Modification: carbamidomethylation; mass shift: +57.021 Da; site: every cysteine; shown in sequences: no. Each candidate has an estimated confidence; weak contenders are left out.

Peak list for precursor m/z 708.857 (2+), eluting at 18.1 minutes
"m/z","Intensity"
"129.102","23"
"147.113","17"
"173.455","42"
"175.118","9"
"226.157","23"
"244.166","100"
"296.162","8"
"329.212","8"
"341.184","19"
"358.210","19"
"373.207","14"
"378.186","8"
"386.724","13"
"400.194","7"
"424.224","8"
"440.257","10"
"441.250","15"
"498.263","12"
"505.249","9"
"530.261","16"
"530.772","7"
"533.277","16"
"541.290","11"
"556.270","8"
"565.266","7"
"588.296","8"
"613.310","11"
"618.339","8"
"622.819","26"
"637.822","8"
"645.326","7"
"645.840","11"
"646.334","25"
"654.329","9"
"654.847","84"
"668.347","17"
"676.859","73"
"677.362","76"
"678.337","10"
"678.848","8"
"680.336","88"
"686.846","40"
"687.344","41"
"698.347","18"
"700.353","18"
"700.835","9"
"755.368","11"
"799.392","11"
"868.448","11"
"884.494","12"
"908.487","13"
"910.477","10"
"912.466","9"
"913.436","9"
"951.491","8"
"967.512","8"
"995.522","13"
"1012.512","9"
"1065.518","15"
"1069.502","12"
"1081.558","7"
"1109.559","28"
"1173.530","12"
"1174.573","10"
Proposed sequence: (+26)-TRNYHTLM(ox)NPK (prob. 55%)
Fragment ions:
* 147.11 = y1
* 244.17 = y2
* 358.21 = y3
* 505.25 = y4
* 618.34 = y5
* 645.33 = y10 2+
* 698.35 = b5
* 799.39 = b6
* 400.19 = b6 2+
* 912.47 = b7
* 530.26 = b8 2+
* 1173.53 = b9
* 129.10 = y1-H2O
* 226.16 = y2-H2O
* 341.18 = y3-NH3
* 441.25 = y4-CH4SO
* 680.34 = b5-H2O
* 1109.56 = b9-CH4SO
* 676.86 = prec-CH4SO 2+
* 700.35 = prec-NH3 2+
* 677.36 = prec-CH4SO 2+ iso1

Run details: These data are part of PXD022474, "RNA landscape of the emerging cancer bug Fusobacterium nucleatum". Sample: Fusobacterium nucleatum subsp. nucleatum ATCC 23726. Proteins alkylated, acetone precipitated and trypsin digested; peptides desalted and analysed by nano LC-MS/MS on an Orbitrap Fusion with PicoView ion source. Recorded for this sample: strain: ATCC 23726. Enzyme: trypsin. For these measurements the instrument was Orbitrap Fusion and fragmentation was done by HCD.